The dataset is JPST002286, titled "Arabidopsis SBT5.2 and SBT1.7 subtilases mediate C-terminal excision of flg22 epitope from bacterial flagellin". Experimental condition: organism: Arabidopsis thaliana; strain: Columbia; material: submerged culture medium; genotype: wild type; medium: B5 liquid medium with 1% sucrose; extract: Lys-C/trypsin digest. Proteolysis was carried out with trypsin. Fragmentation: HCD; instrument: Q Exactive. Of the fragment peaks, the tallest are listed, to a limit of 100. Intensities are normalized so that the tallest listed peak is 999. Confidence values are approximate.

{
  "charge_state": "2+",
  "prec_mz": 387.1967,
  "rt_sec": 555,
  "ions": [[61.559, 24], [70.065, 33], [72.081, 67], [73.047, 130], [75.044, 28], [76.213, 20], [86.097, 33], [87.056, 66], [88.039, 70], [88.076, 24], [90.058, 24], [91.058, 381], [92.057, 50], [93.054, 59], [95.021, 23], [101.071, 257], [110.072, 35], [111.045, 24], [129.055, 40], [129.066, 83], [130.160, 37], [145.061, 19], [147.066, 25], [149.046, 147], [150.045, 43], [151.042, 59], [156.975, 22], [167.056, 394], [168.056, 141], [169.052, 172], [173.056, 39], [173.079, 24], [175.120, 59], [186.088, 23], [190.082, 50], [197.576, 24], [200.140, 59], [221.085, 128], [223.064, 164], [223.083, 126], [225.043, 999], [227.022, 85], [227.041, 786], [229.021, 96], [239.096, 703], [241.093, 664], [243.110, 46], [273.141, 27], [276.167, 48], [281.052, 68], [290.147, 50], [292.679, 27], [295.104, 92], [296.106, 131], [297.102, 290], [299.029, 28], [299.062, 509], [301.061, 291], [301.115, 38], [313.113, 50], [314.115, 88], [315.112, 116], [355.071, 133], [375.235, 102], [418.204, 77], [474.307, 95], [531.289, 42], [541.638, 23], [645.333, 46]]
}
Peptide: GANLQDR
Confidence in the match: 0.90
Alternatives: none
Theoretical neutral mass: 772.3828 Da | Share of listed intensity explained: 9% | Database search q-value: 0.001 | Measured neutral mass: 772.379 Da | Order taken from the database: G1-A2
Peaks accounted for:
  86.097 imm. L/I
  87.056 imm. N
  88.039 imm. D
  101.071 a2
  129.066 b2
  175.120 y1
  243.110 b3
  290.147 y2
  418.204 y3
  531.289 y4
  645.333 y5